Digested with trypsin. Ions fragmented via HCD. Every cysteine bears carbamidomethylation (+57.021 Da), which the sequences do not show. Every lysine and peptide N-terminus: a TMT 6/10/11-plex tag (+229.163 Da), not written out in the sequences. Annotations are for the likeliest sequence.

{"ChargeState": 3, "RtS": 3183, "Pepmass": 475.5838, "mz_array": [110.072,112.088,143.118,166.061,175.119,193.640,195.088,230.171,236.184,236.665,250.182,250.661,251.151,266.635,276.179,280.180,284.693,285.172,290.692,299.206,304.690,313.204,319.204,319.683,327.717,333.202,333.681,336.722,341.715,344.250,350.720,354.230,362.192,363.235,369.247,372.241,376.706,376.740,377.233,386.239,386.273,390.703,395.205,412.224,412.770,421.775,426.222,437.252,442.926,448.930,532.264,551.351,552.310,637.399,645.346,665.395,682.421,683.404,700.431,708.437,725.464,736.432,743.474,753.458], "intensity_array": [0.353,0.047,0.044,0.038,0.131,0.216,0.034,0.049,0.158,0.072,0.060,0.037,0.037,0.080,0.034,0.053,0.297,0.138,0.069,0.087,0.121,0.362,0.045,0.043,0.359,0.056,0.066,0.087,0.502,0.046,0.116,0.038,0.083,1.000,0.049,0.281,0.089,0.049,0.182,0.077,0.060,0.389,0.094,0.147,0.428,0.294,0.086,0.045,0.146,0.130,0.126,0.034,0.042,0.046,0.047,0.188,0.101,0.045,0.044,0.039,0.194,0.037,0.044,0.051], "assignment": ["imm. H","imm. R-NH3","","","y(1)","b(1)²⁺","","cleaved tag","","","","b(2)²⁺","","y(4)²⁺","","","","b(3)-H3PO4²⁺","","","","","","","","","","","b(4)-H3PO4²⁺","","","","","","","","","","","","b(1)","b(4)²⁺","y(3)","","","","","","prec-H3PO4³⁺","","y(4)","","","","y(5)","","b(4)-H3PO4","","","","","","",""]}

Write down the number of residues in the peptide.
9 amino acid residues.

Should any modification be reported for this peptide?
Yes. Present: phosphorylation on S3.

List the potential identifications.
RNS[+79.9663]LLHGYR (confidence 0.99)